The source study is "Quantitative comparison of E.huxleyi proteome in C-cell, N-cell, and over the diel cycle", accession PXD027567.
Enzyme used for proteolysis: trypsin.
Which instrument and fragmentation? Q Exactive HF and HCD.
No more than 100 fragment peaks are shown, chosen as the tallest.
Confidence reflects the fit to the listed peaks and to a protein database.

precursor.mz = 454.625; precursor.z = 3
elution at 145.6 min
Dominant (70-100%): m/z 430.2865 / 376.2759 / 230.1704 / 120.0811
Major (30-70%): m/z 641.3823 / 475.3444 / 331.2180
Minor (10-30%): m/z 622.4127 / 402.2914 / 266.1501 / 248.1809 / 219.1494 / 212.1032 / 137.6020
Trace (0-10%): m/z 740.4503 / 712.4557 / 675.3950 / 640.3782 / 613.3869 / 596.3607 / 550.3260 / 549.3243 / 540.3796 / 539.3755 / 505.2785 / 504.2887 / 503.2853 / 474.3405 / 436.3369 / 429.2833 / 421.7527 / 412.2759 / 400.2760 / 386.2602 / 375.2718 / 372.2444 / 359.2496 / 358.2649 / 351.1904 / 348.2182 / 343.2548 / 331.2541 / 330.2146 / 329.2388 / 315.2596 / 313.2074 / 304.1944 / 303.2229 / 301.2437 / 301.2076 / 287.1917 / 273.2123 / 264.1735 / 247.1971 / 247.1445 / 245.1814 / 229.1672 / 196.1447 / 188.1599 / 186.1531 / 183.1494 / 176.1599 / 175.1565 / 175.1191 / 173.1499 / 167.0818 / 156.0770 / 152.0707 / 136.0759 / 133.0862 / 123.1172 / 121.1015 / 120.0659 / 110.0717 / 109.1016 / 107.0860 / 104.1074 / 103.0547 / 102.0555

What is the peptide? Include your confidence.
[TMT6plex]-TVPNVFVK[TMT6plex]
Probability correct: 0.99

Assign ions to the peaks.
| m/z | ion |
|---|---|
| 376.2759 | y1 |
| 475.3444 | y2 |
| 622.4127 | y3 |
| 331.2180 | b1 |
| 430.2865 | b2 |
| 641.3823 | b4 |
| 740.4503 | b5 |
| 358.2649 | y1-H2O |
| 359.2496 | y1-NH3 |
| 412.2759 | b2-H2O |
| 303.2229 | a1 |
| 402.2914 | a2 |
| 613.3869 | a4 |
| 712.4557 | a5 |
| 212.1032 | internal-PN |
| 219.1494 | internal-VF-CO |
| 247.1445 | internal-VF |
| 120.0811 | imm. F |
| 230.1704 | tag ion |

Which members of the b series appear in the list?
b1, b2, b4 and b5.

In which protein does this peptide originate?
Glutaredoxin domain-containing protein (EHUX00137_LOCUS22613, A0A7S3WH92), residues 123 to 130 (not unique: other genes encoding it, 4).

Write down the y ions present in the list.
y1, y2 and y3.

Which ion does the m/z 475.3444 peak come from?
What appears at m/z 475.3444 is y2, namely the last 2 residues (VK), charge 1+.